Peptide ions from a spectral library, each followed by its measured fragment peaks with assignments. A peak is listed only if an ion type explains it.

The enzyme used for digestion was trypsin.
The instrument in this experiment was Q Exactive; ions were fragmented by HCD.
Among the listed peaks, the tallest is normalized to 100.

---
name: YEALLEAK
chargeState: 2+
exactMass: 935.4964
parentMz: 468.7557
mzs: [84.045,84.081,86.097,102.055,129.102,130.086,136.076,147.113,200.139,201.123,218.150,265.118,293.113,298.213,314.171,329.181,347.193,364.152,427.258,460.282,573.364,644.399,773.441]
intensities: [12,27,100,16,22,10,67,12,2,17,11,29,12,3,3,3,3,3,3,5,3,17,4]
ann: ["E-H2O immonium","K-NH3 immonium","L/I immonium","E immonium","y1-H2O","y1-NH3","Y immonium","y1","y2-H2O","y2-NH3","y2","a2","b2","ALL internal","EAL internal","y3-H2O","y3","b3","EALL internal","y4","y5","y6","y7"]
Certainty: near certain, 99%

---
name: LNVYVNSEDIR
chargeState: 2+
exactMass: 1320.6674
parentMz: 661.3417
mzs: [136.076,175.119,186.124,200.139,201.123,211.108,214.119,217.082,228.134,229.118,235.144,263.139,288.203,310.176,327.202,377.182,403.228,462.272,473.238,476.251,490.263,532.273,619.304,716.320,733.347,814.397,815.385,832.415,978.452,995.479,1094.546]
intensities: [9,7,9,7,4,13,6,1,100,7,8,8,31,1,29,5,2,4,2,2,4,3,10,3,45,1,2,51,2,69,30]
ann: ["Y immonium","y1","NV-CO internal","a2","DI-CO internal","b2-NH3","NV internal","SE internal","b2","DI internal","VY-CO internal","VY internal","y2","b3-NH3","b3","NVY internal","y3","a4","b4-NH3","NVYV internal","b4","y4","y5","y6-NH3","y6","y7-H2O","y7-NH3","y7","y8-NH3","y8","y9"]
Certainty: near certain, 99%

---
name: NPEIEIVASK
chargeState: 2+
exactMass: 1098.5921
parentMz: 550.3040
mzs: [84.045,84.081,86.097,87.056,102.056,129.102,130.087,143.118,147.113,171.113,184.107,195.076,199.108,212.103,215.140,216.135,225.122,227.102,234.145,243.135,305.181,323.137,324.118,341.145,404.249,454.231,469.231,484.279,484.771,493.282,517.334,583.267,646.376,696.361,759.462,870.496,888.501]
intensities: [17,32,82,11,20,54,18,14,34,11,21,42,16,57,12,13,5,35,48,13,54,4,30,34,46,4,5,6,5,100,49,4,71,5,68,30,29]
ann: ["E-H2O immonium","K-NH3 immonium","L/I immonium","a1","E immonium","y1-H2O","y1-NH3","VA-CO internal","y1","VA internal","a2","b2-NH3","PE-CO internal","b2","EI-CO internal","y2-H2O","EI-H2O internal","PE internal","y2","EI internal","y3","b3-H2O","b3-NH3","b3","y4","b4","PEIE internal","y9-H2O 2+","y9-NH3 2+","y9 2+","y5","b5","y6","b6","y7","y8-H2O","y8"]
Certainty: near certain, 99%